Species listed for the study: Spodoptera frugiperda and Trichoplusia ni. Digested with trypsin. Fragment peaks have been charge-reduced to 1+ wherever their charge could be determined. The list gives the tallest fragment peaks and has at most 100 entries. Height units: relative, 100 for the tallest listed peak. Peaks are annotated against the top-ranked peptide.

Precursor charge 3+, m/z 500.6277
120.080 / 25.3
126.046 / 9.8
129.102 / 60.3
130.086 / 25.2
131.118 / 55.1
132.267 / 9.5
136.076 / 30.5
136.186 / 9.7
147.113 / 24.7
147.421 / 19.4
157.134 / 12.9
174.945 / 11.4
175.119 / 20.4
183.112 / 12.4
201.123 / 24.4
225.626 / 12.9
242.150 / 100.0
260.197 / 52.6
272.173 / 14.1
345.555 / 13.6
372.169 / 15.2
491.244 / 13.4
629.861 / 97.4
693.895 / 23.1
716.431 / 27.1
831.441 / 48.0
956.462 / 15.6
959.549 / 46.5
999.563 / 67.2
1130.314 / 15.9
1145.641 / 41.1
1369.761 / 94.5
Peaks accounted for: 129.10 = y1-H2O, 130.09 = y1-NH3, 147.11 = y1, 183.11 = internal LS-H2O, 201.12 = internal LS, 242.15 = b2, 260.20 = y2, 629.86 = y11++, 693.90 = y12++, 831.44 = y7, 959.55 = y8, 1145.64 = y10, 1369.76 = y12-NH3
Match: LQLSVKDEVEVLK
P(correct): 0.99
Could also be: -
Chemical formula: C67H118N16O22
Mass error: +0.4 ppm
Backbone bonds with an ion: 7 of 12
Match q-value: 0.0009
Taxon: Trichoplusia ni
Precursor neutral mass: 1498.861 Da